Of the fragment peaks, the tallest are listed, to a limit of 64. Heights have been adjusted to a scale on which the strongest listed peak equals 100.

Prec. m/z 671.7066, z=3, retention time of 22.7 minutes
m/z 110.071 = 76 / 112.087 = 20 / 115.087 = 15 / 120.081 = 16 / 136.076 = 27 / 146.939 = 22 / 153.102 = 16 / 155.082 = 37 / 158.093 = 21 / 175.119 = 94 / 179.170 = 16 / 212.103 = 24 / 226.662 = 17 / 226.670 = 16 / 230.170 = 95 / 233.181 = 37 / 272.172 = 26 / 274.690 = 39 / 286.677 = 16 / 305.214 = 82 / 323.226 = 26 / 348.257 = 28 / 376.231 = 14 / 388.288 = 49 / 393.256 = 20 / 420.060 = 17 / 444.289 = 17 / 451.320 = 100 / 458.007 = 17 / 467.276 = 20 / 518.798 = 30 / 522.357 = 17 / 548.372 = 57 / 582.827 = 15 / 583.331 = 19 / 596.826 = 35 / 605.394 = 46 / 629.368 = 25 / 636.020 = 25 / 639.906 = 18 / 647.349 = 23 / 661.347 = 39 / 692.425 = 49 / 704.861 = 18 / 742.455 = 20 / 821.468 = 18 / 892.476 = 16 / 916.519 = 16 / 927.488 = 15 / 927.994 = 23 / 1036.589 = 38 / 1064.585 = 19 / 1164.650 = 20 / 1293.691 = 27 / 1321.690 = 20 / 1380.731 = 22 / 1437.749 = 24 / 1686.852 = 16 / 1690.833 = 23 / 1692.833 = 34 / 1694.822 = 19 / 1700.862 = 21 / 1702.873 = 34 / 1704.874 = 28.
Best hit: (+304.21)-RQGISSMQESGPK(+304.21) [secure]
Mods: a TMTpro tag on the N-terminus and a TMTpro tag on K13
Elemental formula: C72[13C]14H147N21[15N]4O27S
Calculated mass: 2012.0970 Da
Mass error: +0.5 ppm
Matched intensity: 37%
Bond coverage: 7 of 12
Residues the ladder does not order: R1-S6
Peak annotations: y(1) 451.32; intact tag 305.21; y(2) 548.37; y(4) 692.43; y(3) 605.39; y(2)²⁺ 274.69; b(9)²⁺ 661.35; a(7) 1036.59; b(8)²⁺ 596.83; a(9) 1293.69; b(3)-NH3 629.37; b(6)²⁺ 467.28; Imm-R-NH3 112.09; b(4)-NH3 742.46; b(9) 1321.69; b(7) 1064.59; b(10)²⁺ 704.86; y(5) 821.47; b(6)-NH3 916.52; b(2)-NH3²⁺ 286.68

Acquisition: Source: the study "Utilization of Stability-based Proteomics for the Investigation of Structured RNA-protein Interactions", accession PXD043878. The specimen is from Homo sapiens. The sample: strain: LNCaP; material: nuclear lysate. Enzyme: trypsin. Spectra from Orbitrap Exploris 480, fragmentation method HCD.